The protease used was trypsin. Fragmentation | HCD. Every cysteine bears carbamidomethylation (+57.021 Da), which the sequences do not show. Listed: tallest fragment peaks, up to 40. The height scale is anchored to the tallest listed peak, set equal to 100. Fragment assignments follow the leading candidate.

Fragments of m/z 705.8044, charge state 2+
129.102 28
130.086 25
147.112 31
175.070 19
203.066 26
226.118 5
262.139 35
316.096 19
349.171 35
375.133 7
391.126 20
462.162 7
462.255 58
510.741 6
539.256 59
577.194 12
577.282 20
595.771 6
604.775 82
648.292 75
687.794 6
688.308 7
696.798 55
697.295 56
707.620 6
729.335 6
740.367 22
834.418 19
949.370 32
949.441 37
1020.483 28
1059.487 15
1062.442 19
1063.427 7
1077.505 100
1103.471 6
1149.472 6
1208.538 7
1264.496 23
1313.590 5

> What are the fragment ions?
mz,ion
129.10,y1-H2O
130.09,y1-NH3
147.11,y1
175.07,a2
203.07,b2
262.14,y2
316.10,b3-H2O
349.17,y3
375.13,MGAD internal
391.13,b4
462.16,b5
462.26,y4
510.74,y9++
539.26,y10++
577.19,b6
577.28,y5
595.77,y11-H2O++
604.78,y11++
648.29,y12++
688.31,y6-H2O
696.80,prec-H2O++
697.30,prec-NH3++
834.42,y7
949.44,y8
1020.48,y9
1059.49,y10-H2O
1062.44,b10
1077.51,y10
1149.47,b11
1208.54,y11
1264.50,b12

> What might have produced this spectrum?
DSMGADKEDLSDK, 0.99